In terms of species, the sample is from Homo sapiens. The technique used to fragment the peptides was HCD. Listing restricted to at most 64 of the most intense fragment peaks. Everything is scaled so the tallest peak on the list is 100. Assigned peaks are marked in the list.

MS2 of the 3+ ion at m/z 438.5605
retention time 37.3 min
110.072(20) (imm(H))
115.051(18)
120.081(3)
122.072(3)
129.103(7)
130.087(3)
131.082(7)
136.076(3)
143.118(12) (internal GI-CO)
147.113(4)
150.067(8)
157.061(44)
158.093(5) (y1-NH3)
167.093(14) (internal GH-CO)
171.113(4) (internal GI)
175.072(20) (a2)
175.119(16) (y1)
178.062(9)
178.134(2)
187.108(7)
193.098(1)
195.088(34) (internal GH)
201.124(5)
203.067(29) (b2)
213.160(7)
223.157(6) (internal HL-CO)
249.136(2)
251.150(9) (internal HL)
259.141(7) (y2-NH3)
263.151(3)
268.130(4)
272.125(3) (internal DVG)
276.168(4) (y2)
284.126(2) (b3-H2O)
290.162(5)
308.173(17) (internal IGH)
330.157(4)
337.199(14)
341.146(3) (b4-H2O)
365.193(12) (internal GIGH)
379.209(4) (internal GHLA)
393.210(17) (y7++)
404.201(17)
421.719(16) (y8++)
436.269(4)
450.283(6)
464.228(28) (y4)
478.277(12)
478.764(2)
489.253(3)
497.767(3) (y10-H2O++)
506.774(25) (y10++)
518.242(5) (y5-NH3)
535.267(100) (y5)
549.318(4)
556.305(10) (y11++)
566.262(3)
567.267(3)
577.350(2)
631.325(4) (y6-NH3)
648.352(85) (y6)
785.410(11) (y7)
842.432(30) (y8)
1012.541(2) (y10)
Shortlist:
1. SDVGIGHLAGMTR (0.99)
Share of listed intensity explained: 72%
Bonds covered: 9 of 12
Species: Homo sapiens
Stretches of unproven order: S1-D2, G4-I5, G10-M11